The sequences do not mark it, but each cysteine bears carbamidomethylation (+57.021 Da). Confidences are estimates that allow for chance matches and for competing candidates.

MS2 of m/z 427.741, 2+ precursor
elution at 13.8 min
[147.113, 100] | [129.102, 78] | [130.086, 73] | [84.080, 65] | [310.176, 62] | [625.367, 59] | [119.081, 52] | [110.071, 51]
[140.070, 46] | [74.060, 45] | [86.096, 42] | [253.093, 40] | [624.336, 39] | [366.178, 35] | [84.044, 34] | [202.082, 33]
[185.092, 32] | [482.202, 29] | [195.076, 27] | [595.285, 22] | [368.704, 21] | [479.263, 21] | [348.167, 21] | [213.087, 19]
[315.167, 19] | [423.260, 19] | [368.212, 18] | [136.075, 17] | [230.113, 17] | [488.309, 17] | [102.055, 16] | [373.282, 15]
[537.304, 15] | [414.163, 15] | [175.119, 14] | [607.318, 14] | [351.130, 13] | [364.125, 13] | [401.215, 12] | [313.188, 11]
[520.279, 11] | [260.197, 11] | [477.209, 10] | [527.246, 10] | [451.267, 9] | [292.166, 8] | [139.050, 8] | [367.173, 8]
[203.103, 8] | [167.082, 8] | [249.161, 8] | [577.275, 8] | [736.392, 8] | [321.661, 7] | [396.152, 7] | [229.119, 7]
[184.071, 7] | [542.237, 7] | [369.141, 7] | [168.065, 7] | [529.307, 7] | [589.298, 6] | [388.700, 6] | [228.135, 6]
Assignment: TQHDLLK [0.99]
PTMs: none
Monoisotopic mass: 853.4658 Da
Backbone bonds with an ion: 5 of 6
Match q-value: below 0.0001
Protein's organism: Toxoplasma gondii
Residues the ladder does not order: T1-Q2
Peak assignments:
- 147.113: y1
- 260.197: y2
- 373.282: y3
- 488.309: y4
- 625.367: y5
- 313.188: y5²⁺
- 230.113: b2
- 367.173: b3
- 482.202: b4
- 595.285: b5
- 129.102: y1-H2O
- 130.086: y1-NH3
- 368.212: y6-H2O²⁺
- 368.704: y6-NH3²⁺
- 213.087: b2-NH3
- 577.275: b5-H2O
- 74.060: a1
- 366.178: int. HDL
- 479.263: int. HDLL
- 84.044: Q-NH3 immonium
- 84.080: K-NH3 immonium
- 86.096: L/I immonium
- 110.071: H immonium

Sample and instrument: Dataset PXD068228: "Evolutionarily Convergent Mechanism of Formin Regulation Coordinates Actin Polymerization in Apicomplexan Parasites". The origin of the sample is Toxoplasma gondii ME49. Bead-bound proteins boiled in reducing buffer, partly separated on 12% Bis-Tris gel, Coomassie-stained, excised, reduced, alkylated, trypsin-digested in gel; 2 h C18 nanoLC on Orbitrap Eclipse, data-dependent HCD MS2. Sample conditions: strain: ME49; extract: in-gel tryptic digest. Peptides were generated by digestion with trypsin. Tandem mass spectra were obtained on Orbitrap Eclipse.